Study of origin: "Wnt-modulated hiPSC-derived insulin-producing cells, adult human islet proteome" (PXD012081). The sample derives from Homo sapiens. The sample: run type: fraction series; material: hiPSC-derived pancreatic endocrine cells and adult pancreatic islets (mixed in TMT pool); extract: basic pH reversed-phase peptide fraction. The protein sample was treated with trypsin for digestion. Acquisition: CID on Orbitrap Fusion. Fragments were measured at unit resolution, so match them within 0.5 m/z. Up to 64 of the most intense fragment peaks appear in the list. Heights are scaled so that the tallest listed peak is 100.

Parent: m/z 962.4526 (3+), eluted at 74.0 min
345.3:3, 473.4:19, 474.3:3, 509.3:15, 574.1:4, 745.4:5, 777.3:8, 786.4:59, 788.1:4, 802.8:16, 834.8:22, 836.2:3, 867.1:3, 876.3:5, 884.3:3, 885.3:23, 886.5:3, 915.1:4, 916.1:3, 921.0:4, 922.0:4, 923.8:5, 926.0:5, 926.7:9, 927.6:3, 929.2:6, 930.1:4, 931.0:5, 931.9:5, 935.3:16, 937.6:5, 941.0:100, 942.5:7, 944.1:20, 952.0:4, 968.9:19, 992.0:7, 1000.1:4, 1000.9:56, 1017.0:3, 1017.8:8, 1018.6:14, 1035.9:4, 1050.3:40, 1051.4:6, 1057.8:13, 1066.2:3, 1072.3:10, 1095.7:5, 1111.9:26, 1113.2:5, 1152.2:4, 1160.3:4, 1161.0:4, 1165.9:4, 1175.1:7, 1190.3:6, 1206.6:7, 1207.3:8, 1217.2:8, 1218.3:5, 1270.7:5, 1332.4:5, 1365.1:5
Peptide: (tmt)-DSAQRDDM(ox)IFEDC(cam)GDVPSEPK(tmt)
Match probability: 0.99
Mods: a TMT 6/10/11-plex tag on the N-terminus, oxidation on M8, carbamidomethylation on C13 and a TMT 6/10/11-plex tag on K21
Molecular formula: C114[13C]8H191N29[15N]2O45S2
Precursor error: +3.4 ppm
Intensity explained: 41%
Cleavages seen: 7 of 20
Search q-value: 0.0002
Species: Homo sapiens
Observed mass: 2884.336 Da
Interpreted peaks: y2+ (473.4), y2+ isotope (474.3), b7++ (509.3), b11++ (777.3), y5+ (786.4), b12++ (834.8), y6+ or b6-NH3+ (885.3), b13++ (915.1), y14++ (935.3), b15++ or y7+ (1000.9), y16++ (1050.3), y8+ (1057.8), b19++ (1207.3)